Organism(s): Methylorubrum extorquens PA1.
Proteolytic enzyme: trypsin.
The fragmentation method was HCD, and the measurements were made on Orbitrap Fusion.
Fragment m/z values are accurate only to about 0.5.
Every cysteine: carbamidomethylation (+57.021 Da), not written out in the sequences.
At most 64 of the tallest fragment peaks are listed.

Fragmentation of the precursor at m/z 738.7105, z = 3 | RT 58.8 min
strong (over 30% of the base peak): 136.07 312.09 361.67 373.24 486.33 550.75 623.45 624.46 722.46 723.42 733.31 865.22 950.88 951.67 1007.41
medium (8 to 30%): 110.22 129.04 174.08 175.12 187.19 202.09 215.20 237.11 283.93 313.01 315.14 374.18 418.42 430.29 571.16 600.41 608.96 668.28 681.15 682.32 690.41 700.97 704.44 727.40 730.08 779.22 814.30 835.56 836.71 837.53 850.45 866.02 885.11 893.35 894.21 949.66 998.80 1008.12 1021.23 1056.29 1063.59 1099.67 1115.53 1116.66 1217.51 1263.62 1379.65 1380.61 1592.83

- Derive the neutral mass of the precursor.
  Using (m/z − 1.00728) × 3, the mass is 2213.110 Da.

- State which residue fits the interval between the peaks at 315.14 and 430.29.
  The gap is 115.15, which matches aspartate (D), residue mass 115.03.

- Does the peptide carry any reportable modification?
  None.

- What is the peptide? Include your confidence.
  1. NSIDIDREGDTYIVHLPTR (99%)

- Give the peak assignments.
  950.88: y16++; 623.45: y5; 312.09: y5++; 373.24: y3; 486.33: y4; 722.46: y6; 1007.41: y17++; 550.75: y9++; 624.46: y5 isotope; 136.07: Imm-Y; 865.22: b15++; 893.35: y15++; 779.22: y13++; 315.14: b3; 836.71: y14++; 1115.53: b10; 187.19: y3++; 835.56: y7; 1379.65: b12; 174.08: a2; 202.09: b2; 374.18: y3 isotope; 418.42: y7++; 700.97: y12++ or y18+++; 608.96: b11++; 690.41: b12++; 1116.66: b10 isotope; 704.44: y6-H2O; 110.22: Imm-H; 175.12: y1; 1380.61: b12 isotope; 1099.67: y9; 430.29: b4; 814.30: b7

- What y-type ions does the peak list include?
  y1, y3, y4, y5, y6, y7, y9, y13, y14, y15, y16 and y17.